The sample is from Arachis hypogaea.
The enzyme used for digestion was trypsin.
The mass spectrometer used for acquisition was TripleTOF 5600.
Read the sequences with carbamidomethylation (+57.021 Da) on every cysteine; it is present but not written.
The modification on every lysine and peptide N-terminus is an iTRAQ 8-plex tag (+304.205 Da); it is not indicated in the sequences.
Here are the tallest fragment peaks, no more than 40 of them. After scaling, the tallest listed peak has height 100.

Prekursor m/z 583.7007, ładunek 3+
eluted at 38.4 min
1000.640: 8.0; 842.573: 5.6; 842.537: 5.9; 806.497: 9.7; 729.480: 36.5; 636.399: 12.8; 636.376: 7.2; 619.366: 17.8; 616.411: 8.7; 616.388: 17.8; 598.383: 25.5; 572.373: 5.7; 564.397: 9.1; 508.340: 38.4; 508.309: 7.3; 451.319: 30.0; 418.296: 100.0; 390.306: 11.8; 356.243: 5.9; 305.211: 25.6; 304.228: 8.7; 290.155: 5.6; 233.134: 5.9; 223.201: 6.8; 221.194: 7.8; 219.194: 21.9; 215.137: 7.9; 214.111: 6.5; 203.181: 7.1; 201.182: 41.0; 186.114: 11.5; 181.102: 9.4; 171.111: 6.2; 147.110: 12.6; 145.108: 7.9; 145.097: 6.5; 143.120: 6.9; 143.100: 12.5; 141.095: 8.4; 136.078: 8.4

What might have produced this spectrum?
- LPTLLTGLQGK: firm, 99%

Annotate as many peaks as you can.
{"b1": 418.296, "y2": 508.340, "b4": 729.480, "y1": 451.319, "intact tag": 305.211, "b3-H2O": 598.383, "b3": 616.388, "y3-NH3": 619.366, "y3": 636.399, "a1": 390.306, "y5": 806.497, "b7": 1000.640, "int. TL": 215.137, "b5": 842.573}

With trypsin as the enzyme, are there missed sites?
It has none.

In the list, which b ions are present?
b1, b3, b4, b5 and b7.

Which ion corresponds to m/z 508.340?
m/z 508.340 is identified as y2, representing the last 2 residues (GK), charge 1+.